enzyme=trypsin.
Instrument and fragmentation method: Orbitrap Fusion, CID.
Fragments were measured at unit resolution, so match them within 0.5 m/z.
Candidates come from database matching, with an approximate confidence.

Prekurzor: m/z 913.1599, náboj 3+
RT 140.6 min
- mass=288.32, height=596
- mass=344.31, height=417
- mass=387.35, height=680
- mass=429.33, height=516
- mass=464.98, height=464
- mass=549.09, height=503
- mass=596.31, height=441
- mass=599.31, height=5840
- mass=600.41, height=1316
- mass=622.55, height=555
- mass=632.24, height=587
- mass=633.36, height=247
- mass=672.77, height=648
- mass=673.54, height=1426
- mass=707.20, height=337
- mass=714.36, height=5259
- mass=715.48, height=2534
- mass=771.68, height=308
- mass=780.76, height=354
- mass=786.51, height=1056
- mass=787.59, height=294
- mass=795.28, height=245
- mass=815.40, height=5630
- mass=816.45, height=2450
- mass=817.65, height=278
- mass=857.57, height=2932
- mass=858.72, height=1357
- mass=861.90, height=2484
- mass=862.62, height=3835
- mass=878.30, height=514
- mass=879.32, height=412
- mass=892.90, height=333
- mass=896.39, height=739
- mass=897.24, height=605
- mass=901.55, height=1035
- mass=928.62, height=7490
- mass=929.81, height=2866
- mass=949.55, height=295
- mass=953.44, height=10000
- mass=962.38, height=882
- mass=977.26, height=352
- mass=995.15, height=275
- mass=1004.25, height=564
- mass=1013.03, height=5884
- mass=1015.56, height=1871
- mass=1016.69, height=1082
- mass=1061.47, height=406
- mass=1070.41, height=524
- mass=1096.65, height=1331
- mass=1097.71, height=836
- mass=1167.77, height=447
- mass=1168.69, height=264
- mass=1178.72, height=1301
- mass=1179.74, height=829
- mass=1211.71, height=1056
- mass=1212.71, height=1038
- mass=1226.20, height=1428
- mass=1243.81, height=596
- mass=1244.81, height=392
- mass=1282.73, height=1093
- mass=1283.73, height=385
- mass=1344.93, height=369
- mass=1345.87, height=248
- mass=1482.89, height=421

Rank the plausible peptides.
- (tmt)-ITGTALAAPAFTSQYTVTDPDVLR | 99%

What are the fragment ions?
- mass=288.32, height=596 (y2)
- mass=344.31, height=417 (?)
- mass=387.35, height=680 (y3)
- mass=429.33, height=516 (?)
- mass=464.98, height=464 (?)
- mass=549.09, height=503 (?)
- mass=596.31, height=441 (?)
- mass=599.31, height=5840 (y5)
- mass=600.41, height=1316 (y5 M+1)
- mass=622.55, height=555 (?)
- mass=632.24, height=587 (?)
- mass=633.36, height=247 (?)
- mass=672.77, height=648 (?)
- mass=673.54, height=1426 (?)
- mass=707.20, height=337 (?)
- mass=714.36, height=5259 (y6)
- mass=715.48, height=2534 (y6 M+1)
- mass=771.68, height=308 (?)
- mass=780.76, height=354 (?)
- mass=786.51, height=1056 (b6)
- mass=787.59, height=294 (b6 M+1)
- mass=795.28, height=245 (?)
- mass=815.40, height=5630 (y7)
- mass=816.45, height=2450 (y7 M+1)
- mass=817.65, height=278 (?)
- mass=857.57, height=2932 (b7)
- mass=858.72, height=1357 (b7 M+1)
- mass=861.90, height=2484 (b15^2)
- mass=862.62, height=3835 (?)
- mass=878.30, height=514 (?)
- mass=879.32, height=412 (?)
- mass=892.90, height=333 (?)
- mass=896.39, height=739 (?)
- mass=897.24, height=605 (?)
- mass=901.55, height=1035 (?)
- mass=928.62, height=7490 (b8)
- mass=929.81, height=2866 (b8 M+1)
- mass=949.55, height=295 (?)
- mass=953.44, height=10000 (?)
- mass=962.38, height=882 (b17^2)
- mass=977.26, height=352 (?)
- mass=995.15, height=275 (?)
- mass=1004.25, height=564 (?)
- mass=1013.03, height=5884 (b18^2)
- mass=1015.56, height=1871 (y9)
- mass=1016.69, height=1082 (y9 M+1)
- mass=1061.47, height=406 (?)
- mass=1070.41, height=524 (?)
- mass=1096.65, height=1331 (b10)
- mass=1097.71, height=836 (b10 M+1)
- mass=1167.77, height=447 (?)
- mass=1168.69, height=264 (?)
- mass=1178.72, height=1301 (y10)
- mass=1179.74, height=829 (y10 M+1)
- mass=1211.71, height=1056 (?)
- mass=1212.71, height=1038 (?)
- mass=1226.20, height=1428 (?)
- mass=1243.81, height=596 (b11)
- mass=1244.81, height=392 (b11 M+1)
- mass=1282.73, height=1093 (?)
- mass=1283.73, height=385 (?)
- mass=1344.93, height=369 (b12)
- mass=1345.87, height=248 (b12 M+1)
- mass=1482.89, height=421 (?)

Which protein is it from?
ERBB-3 BINDING PROTEIN 1 (PAPYR_8289, A0ABQ8UAZ9), residues 409 to 432.

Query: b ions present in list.
b6, b7, b8, b10, b11, b12, b15, b17 and b18.

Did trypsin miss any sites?
There are none.